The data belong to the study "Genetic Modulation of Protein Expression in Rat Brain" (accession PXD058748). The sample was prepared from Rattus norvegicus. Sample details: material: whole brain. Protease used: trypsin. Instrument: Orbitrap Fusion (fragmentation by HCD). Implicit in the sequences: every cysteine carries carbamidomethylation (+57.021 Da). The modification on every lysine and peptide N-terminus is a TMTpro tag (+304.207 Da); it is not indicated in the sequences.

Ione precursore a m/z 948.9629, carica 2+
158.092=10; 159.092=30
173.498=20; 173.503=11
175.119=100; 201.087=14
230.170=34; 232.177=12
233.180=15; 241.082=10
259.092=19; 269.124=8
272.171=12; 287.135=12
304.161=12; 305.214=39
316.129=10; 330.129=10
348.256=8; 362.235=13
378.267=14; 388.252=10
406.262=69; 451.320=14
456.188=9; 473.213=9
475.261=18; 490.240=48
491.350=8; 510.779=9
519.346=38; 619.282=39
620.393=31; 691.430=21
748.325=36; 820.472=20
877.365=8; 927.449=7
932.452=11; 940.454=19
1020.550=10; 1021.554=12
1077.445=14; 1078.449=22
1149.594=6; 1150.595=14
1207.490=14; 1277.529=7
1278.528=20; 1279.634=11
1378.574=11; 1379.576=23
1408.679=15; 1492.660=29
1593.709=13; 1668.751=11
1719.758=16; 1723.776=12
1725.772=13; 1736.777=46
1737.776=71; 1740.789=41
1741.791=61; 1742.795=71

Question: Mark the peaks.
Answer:
158.092  y1-NH3
159.092  W immonium
175.119  y1
201.087  AE internal
241.082  EE-H2O internal
259.092  EE internal
287.135  y2-NH3
304.161  y2
305.214  whole tag
316.129  EW internal
330.129  AEE internal
378.267  a1
406.262  b1
473.213  y3-NH3
490.240  y3
491.350  a2
519.346  b2
619.282  y4
620.393  b3
691.430  b4
748.325  y5
820.472  b5
877.365  y6
940.454  precursor-NH3(2+)
1020.550  b7
1021.554  b7 isotope
1077.445  y8
1149.594  b8
1277.529  y10
1378.574  y11

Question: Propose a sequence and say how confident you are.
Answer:
* TLTAEEAEEEWER 99%

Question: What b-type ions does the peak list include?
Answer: b1, b2, b3, b4, b5, b7 and b8.